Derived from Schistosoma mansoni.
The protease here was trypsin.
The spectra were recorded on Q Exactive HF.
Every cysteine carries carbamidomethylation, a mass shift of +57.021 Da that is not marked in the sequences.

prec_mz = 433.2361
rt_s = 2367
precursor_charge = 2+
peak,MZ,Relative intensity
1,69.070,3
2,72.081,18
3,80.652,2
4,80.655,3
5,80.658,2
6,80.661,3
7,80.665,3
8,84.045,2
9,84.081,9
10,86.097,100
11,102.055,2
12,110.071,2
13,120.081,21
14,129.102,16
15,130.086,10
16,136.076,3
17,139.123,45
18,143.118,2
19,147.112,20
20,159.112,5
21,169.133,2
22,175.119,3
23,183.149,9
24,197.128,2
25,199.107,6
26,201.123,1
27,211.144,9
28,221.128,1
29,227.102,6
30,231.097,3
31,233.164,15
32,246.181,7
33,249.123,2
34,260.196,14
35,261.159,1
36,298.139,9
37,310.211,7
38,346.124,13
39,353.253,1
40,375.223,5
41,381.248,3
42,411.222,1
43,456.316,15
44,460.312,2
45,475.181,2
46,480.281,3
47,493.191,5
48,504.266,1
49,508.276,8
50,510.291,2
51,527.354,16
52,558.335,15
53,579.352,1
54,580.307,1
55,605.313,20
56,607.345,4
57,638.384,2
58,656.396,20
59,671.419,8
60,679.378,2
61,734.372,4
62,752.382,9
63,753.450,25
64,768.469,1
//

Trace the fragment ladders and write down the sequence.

The uncharged mass of the precursor at m/z 433.2361 (2+) is 864.458 Da.

y ladder from the C-terminus, baseline water + proton = 19.018:
y1 147.112: +128.094 = K
y2 260.196: +113.084 = L/I
y3 375.223: +115.027 = D
y4 504.266: +129.043 = E
y5 605.313: +101.047 = T
y6 752.382: +147.069 = F
From the last y ion up to MH+: 113.08 = L/I

The peptide IFTEDLK is the match, with a theoretical mass of 864.459 Da. The masses do not tell L from I, so that choice is not read from the ladders.

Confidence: very high
Annotated peaks: 147.112 = y1, 260.196 = y2, 375.223 = y3, 504.266 = y4, 605.313 = y5, 752.382 = y6, 261.159 = b2, 129.102 = y1-H2O, 130.086 = y1-NH3, 734.372 = y6-H2O, 233.164 = a2, 346.124 = internal-TED, 493.191 = internal-FTED, 84.045 = Imm-E-H2O, 84.081 = Imm-K-NH3, 86.097 = Imm-L/I, 102.055 = Imm-E, 120.081 = Imm-F
Probably mixed in: LPEAPLVK, charge 2, m/z 433.77; its peaks: 211.144 = b2, 246.181 = y2, 411.222 = b4, 456.316 = y4, 508.276 = b5, 527.354 = y5, 656.396 = y6, 753.450 = y7